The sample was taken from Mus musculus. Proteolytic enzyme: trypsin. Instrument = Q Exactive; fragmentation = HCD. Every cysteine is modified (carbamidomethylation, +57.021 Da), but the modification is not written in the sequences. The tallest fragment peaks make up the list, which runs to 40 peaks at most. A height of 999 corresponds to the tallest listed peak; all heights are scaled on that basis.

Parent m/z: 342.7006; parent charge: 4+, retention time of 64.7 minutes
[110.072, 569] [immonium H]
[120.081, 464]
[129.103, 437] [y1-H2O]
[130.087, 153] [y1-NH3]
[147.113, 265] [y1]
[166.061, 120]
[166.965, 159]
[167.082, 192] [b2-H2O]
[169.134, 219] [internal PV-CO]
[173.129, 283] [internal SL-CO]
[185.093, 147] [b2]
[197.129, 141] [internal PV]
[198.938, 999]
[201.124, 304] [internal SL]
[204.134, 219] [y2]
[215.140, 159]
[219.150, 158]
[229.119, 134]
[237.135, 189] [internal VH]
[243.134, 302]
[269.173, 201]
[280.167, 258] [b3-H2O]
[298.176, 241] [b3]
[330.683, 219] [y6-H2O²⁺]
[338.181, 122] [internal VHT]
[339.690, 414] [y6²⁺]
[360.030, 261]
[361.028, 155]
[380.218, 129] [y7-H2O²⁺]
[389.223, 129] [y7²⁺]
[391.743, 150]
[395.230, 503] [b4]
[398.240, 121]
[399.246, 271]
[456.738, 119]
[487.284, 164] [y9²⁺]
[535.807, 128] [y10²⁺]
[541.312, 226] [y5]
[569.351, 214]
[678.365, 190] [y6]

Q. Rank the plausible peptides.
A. PSLPPVVHTVHGK
Conf.: near certain

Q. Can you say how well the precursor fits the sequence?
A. The error is +0.9 ppm relative to the theoretical m/z of 342.7003.